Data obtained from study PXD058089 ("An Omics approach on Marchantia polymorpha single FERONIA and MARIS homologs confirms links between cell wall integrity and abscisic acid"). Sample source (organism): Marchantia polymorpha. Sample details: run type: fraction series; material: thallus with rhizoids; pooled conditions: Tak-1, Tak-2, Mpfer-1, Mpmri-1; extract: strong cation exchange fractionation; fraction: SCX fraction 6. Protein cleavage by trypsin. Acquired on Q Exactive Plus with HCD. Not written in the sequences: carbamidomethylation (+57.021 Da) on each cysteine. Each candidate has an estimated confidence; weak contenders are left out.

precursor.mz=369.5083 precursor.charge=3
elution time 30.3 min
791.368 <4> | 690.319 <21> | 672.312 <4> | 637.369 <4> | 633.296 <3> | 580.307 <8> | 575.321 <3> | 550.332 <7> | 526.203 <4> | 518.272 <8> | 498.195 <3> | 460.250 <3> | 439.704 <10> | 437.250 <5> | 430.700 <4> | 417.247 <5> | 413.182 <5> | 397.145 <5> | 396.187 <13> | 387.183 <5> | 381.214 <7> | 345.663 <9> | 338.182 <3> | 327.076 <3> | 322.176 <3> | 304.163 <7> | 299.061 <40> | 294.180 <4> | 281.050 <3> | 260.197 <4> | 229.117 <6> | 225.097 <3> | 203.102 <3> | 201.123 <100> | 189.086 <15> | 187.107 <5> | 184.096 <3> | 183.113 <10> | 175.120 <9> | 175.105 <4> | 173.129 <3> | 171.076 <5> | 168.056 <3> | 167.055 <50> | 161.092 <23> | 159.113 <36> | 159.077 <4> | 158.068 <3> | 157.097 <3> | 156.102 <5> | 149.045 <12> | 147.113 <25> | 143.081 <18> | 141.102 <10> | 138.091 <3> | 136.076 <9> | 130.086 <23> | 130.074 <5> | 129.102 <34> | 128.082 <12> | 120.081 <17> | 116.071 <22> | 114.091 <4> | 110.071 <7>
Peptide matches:
  DLSTGDHSFK - 0.99
PTMs: none; Error: -0.8 ppm; Explained intensity: 44%; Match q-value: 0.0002; Neutral mass: 1105.503 Da; Order not shown by the fragments: D1-L2
Peak identities:
* 110.071 = immonium H
* 120.081 = immonium F
* 129.102 = y1-H2O
* 130.086 = y1-NH3
* 147.113 = y1
* 201.123 = a2
* 229.117 = b2
* 294.180 = y2
* 345.663 = y6++
* 381.214 = y3
* 387.183 = y7-H2O++
* 396.187 = y7++
* 397.145 = internal-GDHS
* 430.700 = y8-H2O++
* 439.704 = y8++
* 518.272 = y4
* 633.296 = y5
* 672.312 = y6-H2O
* 690.319 = y6
* 791.368 = y7